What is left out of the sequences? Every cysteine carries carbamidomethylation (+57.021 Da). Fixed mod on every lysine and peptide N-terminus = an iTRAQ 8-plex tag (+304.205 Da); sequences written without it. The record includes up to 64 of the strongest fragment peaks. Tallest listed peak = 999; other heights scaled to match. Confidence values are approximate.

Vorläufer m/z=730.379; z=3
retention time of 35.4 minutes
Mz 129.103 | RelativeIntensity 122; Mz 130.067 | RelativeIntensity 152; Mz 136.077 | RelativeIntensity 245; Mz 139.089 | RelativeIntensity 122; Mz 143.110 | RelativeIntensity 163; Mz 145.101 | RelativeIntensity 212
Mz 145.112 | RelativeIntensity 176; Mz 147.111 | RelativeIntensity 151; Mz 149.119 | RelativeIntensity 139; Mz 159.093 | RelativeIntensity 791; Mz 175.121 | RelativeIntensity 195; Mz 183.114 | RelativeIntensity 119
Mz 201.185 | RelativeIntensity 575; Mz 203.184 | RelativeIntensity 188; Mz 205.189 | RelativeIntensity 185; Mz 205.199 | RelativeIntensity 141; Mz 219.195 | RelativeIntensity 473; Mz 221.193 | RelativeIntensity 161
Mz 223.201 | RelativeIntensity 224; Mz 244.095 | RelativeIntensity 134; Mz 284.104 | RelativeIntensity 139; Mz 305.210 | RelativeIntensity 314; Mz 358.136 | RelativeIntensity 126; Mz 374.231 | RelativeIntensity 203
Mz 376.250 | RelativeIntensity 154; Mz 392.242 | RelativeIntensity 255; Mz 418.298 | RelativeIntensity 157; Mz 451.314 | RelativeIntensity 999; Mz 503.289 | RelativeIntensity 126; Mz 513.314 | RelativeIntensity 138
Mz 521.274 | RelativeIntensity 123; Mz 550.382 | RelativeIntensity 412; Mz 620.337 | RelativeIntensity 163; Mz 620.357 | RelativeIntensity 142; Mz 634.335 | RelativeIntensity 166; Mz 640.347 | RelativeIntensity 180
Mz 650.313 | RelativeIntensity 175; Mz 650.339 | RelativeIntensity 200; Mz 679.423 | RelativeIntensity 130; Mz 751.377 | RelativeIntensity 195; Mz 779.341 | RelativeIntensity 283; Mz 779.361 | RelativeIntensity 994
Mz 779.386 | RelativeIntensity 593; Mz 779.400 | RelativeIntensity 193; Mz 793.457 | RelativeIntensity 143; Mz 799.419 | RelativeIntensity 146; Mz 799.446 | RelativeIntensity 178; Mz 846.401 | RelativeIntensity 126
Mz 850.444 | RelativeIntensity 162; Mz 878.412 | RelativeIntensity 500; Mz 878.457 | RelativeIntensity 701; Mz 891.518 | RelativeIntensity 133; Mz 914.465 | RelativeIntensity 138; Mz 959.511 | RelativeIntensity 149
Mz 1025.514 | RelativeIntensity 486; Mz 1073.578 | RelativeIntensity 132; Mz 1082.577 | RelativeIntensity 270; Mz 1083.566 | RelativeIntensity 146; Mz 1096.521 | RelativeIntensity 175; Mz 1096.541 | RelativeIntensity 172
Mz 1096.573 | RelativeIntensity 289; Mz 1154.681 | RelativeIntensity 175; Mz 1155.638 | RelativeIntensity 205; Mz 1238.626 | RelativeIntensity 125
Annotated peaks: W immonium at 159.093, whole tag at 305.210, int NNE at 358.136, b1+ at 392.242, y1+ at 451.314, b2+ at 521.274, y2+ at 550.382, b3+ at 650.339, y3+ at 679.423, a4+ at 751.377, b4+ at 779.361, y4+ at 793.457, a5+ at 850.444, b5+ at 878.457, b6+ at 1025.514, b7+ at 1096.541
First choice: SEEEVFAWNNEVK (near certain, 99%)
Mods: only the fixed ones
Molecular formula: C84[13C]14H149N23[15N]2O31
Monoisotopic mass: 2188.1262 Da
Cleavages seen: 11 of 12
From protein: aldehyde dehydrogenase (NAD(+)) (ALDH7A1, A0ABI7ZYH5)
Position in protein: 515-527
Organism: Felis catus
Measured neutral mass: 2188.115 Da
Residues the ladder does not order: W8-N9

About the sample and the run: Sample organism: Felis catus. The proteins were cleaved with trypsin. The spectra were recorded on TripleTOF 5600.